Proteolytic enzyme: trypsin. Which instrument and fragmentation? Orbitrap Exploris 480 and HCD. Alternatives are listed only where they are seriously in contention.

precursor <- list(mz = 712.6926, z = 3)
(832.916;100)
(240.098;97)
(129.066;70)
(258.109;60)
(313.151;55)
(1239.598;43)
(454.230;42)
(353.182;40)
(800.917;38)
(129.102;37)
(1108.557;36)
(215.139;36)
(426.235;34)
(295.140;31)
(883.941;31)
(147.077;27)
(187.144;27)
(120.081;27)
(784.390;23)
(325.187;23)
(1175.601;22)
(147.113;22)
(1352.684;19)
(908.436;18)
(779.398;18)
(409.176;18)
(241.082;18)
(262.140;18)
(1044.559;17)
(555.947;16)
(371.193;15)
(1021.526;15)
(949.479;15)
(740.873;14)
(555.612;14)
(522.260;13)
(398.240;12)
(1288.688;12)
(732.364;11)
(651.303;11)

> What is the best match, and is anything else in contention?
EQLTPSQIMSLEKEIM[+15.9949]DK, secure

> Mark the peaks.
129.102 -> y1-18, 147.113 -> y1, 187.144 -> int LT-28, 215.139 -> int LT, 240.098 -> b2-18, 241.082 -> b2-17, 258.109 -> b2, 262.140 -> y2, 295.140 -> int PSQ-18, 313.151 -> int PSQ, 353.182 -> b3-18, 371.193 -> b3, 409.176 -> y3, 426.235 -> int PSQI, 454.230 -> b4-18, 522.260 -> y4, 651.303 -> y5, 732.364 -> y12-17^2, 740.873 -> y12^2, 779.398 -> y6, 784.390 -> b7, 800.917 -> y14-64^2, 832.916 -> y14^2, 908.436 -> y7, 1021.526 -> y8, 1044.559 -> y9-64, 1108.557 -> y9, 1175.601 -> y10-64, 1239.598 -> y10, 1288.688 -> y11-64, 1352.684 -> y11

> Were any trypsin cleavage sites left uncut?
1 skipped, after K13.

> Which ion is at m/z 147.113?
The signal at m/z 147.113 corresponds to y1, namely the last residue (K), charge 1+.